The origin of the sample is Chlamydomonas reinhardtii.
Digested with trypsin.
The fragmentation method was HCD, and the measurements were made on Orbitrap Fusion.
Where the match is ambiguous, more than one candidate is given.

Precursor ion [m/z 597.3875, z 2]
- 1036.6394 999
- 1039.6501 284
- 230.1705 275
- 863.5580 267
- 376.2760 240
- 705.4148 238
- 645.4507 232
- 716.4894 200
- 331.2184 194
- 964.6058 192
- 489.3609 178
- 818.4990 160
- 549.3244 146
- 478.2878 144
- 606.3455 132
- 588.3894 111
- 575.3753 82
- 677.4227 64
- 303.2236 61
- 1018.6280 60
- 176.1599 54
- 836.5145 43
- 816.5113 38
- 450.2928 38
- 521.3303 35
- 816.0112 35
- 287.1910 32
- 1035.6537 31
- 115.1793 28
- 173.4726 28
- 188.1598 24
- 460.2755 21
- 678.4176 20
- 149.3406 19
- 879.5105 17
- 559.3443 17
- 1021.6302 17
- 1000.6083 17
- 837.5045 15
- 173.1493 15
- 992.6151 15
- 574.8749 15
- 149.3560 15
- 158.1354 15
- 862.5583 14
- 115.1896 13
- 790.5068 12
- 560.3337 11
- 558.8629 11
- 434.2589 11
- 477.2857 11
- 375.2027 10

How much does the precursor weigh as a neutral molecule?
With 1.00728 as the proton mass, (m/z − 1.00728) × 2 = 1192.760 Da.

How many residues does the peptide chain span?
It contains 7 residues.

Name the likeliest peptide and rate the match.
(tmt)-TFAGVIK(tmt) (prob. 99%)

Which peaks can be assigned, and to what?
376.28 [y1] | 489.36 [y2] | 645.45 [y4] | 716.49 [y5] | 863.56 [y6] | 331.22 [b1] | 478.29 [b2] | 549.32 [b3] | 606.35 [b4] | 705.41 [b5] | 818.50 [b6] | 460.28 [b2-H2O] | 303.22 [a1] | 450.29 [a2] | 521.33 [a3] | 677.42 [a5] | 790.51 [a6] | 375.20 [int(FAGV)] | 230.17 [intact tag]

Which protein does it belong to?
Guanylate cyclase domain-containing protein (CHLRE_09g394900v5, A0A2K3DD90), residues 2860 to 2866 (shared; other genes: 1).

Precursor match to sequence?
The deviation from the calculated m/z of 597.3865 is +1.6 ppm.

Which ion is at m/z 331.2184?
What appears at m/z 331.2184 is b1, namely the first residue (T), charge 1+.